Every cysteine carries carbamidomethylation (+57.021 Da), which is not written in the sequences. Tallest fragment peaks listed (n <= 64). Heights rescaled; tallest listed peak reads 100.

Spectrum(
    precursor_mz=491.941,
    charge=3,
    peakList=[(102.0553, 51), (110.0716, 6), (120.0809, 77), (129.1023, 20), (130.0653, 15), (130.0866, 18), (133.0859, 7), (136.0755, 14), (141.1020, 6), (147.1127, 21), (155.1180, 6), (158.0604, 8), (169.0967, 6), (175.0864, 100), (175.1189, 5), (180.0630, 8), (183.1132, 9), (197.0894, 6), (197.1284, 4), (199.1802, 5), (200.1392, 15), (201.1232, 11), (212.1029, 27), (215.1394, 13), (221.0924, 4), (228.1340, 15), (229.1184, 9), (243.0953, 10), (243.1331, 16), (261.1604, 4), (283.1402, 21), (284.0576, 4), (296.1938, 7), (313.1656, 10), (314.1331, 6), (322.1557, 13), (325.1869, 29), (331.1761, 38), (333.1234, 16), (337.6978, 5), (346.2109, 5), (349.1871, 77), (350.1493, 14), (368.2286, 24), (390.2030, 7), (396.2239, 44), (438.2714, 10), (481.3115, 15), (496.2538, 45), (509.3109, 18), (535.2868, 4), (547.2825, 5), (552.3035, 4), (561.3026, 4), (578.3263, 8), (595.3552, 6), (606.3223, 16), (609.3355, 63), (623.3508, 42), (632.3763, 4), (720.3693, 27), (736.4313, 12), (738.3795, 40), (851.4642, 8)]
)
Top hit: APNLLNIELFW(+15.99)K
Certainty: probable, 90%
Mods: oxidation on W11
Formula: C71H108N16O18
Precursor neutral mass: 1472.801 Da
Labelled peaks: 147.1127: y1 | 349.1871: y2 | 496.2538: y3 | 609.3355: y4 | 738.3795: y5 | 851.4642: y6 | 169.0967: b2 | 283.1402: b3 | 396.2239: b4 | 509.3109: b5 | 623.3508: b6 | 736.4313: b7 | 129.1023: y1-H2O | 130.0866: y1-NH3 | 331.1761: y2-H2O | 720.3693: y5-H2O | 606.3223: b6-NH3 | 141.1020: a2 | 368.2286: a4 | 481.3115: a5 | 595.3552: a6 | 200.1392: internal NL-CO | 212.1029: internal PN | 215.1394: internal IE-CO | 228.1340: internal NL | 243.1331: internal IE | 261.1604: internal LF | 322.1557: internal FW(+15.99)-CO | 325.1869: internal PNL | 350.1493: internal FW(+15.99) | 390.2030: internal ELF | 438.2714: internal PNLL | 102.0553: immonium E | 120.0809: immonium F

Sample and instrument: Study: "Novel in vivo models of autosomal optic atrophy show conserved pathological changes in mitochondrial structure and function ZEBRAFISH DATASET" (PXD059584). Sample from Danio rerio. The sample: material: larval heads. Peptides were generated by digestion with trypsin. The mass spectrometer was Q Exactive. Charge deconvolution was applied to those fragments whose charge was readable.